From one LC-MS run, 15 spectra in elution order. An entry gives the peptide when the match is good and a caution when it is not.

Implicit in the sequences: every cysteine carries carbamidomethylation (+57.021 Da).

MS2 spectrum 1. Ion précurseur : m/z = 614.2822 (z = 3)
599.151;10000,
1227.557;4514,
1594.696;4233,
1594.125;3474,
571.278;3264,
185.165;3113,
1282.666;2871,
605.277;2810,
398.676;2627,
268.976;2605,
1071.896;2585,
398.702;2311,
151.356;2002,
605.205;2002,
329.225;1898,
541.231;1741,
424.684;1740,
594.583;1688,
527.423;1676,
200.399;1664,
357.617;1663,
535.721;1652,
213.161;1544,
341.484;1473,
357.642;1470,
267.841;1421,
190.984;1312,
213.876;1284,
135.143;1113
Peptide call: no confident match

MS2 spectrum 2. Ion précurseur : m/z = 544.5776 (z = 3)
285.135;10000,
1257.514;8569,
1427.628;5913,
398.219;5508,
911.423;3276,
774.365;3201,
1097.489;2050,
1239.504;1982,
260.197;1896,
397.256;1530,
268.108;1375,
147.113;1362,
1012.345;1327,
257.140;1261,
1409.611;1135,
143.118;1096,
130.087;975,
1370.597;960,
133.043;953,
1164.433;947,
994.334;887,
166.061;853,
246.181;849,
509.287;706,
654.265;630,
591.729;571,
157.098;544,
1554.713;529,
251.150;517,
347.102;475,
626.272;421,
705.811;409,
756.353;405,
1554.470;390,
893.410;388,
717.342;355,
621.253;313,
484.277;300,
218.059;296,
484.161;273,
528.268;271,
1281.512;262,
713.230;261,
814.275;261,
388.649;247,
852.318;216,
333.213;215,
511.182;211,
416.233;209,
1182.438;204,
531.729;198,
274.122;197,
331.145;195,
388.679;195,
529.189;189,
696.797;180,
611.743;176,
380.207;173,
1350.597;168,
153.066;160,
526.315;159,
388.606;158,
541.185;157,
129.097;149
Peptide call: no peptide assigned

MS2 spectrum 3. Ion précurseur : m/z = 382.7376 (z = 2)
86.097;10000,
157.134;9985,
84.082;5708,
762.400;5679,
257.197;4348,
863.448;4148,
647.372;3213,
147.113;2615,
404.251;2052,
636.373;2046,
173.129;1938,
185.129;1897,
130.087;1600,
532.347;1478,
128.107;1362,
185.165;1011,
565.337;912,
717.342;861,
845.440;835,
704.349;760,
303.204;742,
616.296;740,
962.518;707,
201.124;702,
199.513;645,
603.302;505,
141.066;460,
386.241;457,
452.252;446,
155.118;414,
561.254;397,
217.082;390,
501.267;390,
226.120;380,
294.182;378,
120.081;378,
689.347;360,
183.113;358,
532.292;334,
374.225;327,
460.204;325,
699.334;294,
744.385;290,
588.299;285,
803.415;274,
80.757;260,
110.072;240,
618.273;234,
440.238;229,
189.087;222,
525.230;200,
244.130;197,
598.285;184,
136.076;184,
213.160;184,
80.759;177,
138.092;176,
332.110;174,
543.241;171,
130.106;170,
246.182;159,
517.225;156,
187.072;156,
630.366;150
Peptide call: KALASFK (medium, 75%)
Assigned peaks:
147.11: y1
294.18: y2
452.25: y4
565.34: y5
636.37: y6
130.09: y1-NH3
183.11: b2-NH3
374.23: precursor-NH3++
84.08: immonium K-NH3
86.10: immonium L/I
120.08: immonium F
Looks chimeric with: ADGVVTYHQR/3 at m/z 382.53, with b2 187.07, y3 440.24, y4 603.30, y5 704.35, y6 803.42

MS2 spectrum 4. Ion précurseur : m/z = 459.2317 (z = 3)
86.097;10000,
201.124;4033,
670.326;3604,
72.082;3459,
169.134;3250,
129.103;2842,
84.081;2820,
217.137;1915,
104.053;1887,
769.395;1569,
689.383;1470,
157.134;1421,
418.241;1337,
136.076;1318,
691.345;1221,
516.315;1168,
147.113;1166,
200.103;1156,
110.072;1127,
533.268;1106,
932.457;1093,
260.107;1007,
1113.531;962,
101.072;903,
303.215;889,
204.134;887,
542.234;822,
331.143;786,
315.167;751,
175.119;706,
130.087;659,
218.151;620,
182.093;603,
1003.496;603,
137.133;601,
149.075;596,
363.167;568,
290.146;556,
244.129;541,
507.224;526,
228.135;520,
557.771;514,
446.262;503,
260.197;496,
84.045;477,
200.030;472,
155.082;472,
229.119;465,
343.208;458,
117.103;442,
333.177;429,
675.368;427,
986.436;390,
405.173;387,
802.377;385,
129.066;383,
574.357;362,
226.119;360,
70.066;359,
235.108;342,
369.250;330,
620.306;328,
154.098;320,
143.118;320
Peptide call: unknown

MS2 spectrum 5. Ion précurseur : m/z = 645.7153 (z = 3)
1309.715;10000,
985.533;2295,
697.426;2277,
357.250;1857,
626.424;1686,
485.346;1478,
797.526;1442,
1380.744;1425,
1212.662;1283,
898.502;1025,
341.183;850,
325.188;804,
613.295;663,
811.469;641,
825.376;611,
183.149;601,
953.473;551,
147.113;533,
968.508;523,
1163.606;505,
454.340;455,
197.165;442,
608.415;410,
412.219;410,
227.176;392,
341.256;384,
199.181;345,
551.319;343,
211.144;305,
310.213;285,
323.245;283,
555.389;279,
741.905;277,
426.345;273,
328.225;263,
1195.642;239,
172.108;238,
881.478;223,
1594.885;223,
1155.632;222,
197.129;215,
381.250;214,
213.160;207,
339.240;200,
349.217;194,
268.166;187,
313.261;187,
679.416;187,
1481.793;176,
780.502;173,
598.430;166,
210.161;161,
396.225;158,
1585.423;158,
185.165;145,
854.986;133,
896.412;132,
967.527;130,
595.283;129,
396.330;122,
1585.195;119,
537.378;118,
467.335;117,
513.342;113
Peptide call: none found

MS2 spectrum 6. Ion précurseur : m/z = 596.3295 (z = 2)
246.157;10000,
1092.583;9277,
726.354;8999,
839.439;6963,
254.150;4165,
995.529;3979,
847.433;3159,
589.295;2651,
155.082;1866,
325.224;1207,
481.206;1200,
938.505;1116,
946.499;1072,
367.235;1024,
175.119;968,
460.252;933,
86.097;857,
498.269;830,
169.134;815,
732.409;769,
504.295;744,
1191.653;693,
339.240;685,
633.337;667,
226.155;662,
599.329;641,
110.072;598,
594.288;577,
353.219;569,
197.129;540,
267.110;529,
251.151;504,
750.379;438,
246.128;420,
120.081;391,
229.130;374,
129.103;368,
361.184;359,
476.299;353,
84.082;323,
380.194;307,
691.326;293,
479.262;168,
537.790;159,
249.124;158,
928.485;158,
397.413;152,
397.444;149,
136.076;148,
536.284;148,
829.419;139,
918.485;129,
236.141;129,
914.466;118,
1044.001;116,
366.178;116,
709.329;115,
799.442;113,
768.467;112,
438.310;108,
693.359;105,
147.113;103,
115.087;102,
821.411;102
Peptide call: no confident match

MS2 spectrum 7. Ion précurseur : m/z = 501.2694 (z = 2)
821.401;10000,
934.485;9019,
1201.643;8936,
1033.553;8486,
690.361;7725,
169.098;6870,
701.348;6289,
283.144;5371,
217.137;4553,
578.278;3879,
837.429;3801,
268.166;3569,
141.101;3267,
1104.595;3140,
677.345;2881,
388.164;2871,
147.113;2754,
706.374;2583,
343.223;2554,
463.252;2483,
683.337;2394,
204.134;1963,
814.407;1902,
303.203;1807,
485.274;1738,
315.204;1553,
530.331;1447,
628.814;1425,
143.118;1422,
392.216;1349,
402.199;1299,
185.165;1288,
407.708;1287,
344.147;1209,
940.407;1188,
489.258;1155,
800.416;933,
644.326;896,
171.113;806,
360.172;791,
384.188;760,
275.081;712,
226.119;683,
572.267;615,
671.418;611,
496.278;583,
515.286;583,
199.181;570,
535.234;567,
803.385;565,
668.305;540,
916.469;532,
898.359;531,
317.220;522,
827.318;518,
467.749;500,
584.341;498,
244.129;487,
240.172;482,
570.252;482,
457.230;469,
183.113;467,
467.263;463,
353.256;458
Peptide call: NLEDNVAVK (very low, 30%)
Assigned peaks:
147.11: y1
317.22: y3
530.33: y5

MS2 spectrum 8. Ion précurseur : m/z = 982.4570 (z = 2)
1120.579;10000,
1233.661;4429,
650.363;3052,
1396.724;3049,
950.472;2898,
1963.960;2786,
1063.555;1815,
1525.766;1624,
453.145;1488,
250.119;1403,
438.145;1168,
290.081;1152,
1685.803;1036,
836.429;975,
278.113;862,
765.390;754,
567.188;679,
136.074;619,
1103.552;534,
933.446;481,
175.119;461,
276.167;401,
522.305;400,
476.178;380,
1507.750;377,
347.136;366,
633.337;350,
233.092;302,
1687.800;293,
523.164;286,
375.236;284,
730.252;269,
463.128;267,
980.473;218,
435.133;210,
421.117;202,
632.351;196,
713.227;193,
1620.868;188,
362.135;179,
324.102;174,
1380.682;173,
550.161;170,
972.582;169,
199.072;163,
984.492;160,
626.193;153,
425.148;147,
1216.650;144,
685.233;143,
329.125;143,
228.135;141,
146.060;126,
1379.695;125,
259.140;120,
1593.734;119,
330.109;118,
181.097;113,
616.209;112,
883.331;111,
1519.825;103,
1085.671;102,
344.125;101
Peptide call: not identified
Part of the spectrum fits: NYCEYLGLNADQFVTR/2 at m/z 981.96, with y1 175.12, y2 276.17, b2 278.11, y3 375.24, b3 438.15, y4 522.31, b4 567.19, y5 650.36, b5 730.25, y6 765.39, y7 836.43, y8 950.47, y9 1063.56, y10 1120.58, y11 1233.66, y12 1396.72, y13 1525.77, y14 1685.80

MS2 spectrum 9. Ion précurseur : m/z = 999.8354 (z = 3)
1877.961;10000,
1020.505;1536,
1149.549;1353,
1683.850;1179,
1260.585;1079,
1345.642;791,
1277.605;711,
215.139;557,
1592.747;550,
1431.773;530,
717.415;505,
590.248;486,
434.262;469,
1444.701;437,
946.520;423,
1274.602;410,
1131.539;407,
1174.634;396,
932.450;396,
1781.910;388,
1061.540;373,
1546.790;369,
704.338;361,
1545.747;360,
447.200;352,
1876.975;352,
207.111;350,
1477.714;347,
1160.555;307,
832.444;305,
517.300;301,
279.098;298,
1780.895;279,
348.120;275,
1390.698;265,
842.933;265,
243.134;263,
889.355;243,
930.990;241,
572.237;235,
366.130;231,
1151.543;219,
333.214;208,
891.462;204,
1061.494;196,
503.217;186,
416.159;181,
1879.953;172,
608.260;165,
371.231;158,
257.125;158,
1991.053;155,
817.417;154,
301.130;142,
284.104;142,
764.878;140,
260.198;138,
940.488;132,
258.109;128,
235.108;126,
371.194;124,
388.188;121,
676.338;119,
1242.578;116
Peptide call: unknown
Part of the spectrum fits: AYWNDGAQVIPPHDSGIIDEVNAVTSVK/3 at m/z 999.17, with b2 235.11, y3 333.21, y4 434.26, y9 946.52, y11 1174.63, y14 1431.77, y15 1546.79, y16 1683.85, y18 1877.96, y19 1991.05

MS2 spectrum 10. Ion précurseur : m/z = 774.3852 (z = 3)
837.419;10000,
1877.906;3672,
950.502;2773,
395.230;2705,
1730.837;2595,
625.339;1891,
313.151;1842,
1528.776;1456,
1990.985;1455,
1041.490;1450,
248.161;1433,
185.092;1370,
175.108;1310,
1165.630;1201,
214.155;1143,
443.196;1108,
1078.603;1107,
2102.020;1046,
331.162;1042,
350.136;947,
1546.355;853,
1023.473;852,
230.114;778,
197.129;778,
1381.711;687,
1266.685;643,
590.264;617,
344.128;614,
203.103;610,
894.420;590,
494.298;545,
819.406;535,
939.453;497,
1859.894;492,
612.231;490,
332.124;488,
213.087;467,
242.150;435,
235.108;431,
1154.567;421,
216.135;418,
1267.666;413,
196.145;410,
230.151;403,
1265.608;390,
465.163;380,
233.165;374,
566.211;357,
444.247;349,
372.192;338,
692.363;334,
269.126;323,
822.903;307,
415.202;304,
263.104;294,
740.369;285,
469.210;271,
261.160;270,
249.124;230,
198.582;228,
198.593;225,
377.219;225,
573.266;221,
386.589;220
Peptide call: not identified

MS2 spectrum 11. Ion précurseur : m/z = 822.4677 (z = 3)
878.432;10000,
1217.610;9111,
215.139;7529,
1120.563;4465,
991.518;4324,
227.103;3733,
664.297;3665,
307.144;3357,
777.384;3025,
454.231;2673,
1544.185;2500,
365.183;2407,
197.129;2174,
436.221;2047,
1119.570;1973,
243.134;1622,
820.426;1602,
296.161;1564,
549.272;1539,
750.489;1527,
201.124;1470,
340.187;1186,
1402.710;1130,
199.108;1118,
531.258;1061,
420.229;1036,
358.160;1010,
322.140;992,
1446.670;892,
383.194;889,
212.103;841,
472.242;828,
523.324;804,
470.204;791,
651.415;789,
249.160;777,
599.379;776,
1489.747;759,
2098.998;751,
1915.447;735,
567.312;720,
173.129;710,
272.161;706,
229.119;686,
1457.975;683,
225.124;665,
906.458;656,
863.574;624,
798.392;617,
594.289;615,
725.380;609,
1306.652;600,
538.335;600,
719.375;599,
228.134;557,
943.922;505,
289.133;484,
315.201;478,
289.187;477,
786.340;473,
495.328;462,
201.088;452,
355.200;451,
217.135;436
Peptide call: IVKPAGLALISPWADLTVENMVK (fairly high, 90%)
Protein: Alpha/beta hydrolase (FUT82_04510, A0A0B7GWL1)
Assigned peaks:
719.38: y6
820.43: y7
1119.57: y10
1402.71: y12
1489.75: y13
750.49: b8
863.57: b9
Looks chimeric with: EIASAISAYIDNPEITIDELCK/3 at m/z 822.41, with b2 243.13, y2 307.14, y3 420.23, b5 472.24, y4 549.27, y5 664.30, y6 777.38, y7 878.43, b9 906.46, y8 991.52, y9 1120.56, y10 1217.61

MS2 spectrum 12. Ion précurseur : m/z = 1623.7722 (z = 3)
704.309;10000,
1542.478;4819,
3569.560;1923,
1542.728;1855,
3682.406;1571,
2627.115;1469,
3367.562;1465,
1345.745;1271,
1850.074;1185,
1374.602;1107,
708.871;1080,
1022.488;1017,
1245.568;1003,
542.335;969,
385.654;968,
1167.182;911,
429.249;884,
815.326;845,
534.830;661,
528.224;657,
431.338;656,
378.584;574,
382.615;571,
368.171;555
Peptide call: not identified

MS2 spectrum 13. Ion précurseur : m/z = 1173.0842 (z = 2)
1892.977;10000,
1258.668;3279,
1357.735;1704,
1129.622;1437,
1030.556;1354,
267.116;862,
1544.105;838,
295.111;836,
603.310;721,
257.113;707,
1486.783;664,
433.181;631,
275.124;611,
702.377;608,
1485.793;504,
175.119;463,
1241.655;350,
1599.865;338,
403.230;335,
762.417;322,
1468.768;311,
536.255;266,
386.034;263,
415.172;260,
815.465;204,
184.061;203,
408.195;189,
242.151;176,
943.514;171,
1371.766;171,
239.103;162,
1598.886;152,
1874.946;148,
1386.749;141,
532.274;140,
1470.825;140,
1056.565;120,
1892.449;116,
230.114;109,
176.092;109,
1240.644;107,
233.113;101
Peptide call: not identified

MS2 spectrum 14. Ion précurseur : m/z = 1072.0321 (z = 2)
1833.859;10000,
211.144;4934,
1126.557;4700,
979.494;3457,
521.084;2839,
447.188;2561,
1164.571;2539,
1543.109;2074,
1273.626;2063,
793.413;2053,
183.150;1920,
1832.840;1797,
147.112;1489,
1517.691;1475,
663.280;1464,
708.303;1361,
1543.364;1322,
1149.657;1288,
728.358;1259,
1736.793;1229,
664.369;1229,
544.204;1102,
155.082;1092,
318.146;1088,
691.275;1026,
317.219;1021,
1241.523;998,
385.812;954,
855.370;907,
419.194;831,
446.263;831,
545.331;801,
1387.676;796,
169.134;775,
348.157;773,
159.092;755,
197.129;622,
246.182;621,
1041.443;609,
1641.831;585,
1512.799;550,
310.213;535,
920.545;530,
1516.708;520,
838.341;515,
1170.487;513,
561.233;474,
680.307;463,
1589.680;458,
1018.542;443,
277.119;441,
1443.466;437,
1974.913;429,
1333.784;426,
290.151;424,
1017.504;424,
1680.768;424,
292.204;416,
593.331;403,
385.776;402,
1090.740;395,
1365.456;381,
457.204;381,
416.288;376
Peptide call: NRIWGENQKVTADSENPGK (low, 60%)
Assigned peaks:
147.11: y1
1273.63: y12
1387.68: y13
1516.71: y14
1126.56: b9
159.09: immonium W

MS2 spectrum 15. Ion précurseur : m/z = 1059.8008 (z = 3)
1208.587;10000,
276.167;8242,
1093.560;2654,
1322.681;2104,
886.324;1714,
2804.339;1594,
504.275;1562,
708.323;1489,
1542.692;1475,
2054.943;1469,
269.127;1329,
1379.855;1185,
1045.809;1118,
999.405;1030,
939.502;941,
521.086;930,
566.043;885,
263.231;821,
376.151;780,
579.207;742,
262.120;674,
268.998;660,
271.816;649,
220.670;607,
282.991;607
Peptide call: unknown

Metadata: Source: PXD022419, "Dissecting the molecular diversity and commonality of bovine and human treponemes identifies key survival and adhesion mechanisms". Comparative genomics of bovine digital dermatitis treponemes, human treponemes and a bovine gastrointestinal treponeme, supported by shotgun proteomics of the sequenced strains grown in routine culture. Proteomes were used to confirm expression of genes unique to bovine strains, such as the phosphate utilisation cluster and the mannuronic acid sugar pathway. Sample details: organism: Treponema phagedenis; material: cell pellet. Proteins were cut into peptides with trypsin. Spectrometer: Q Exactive.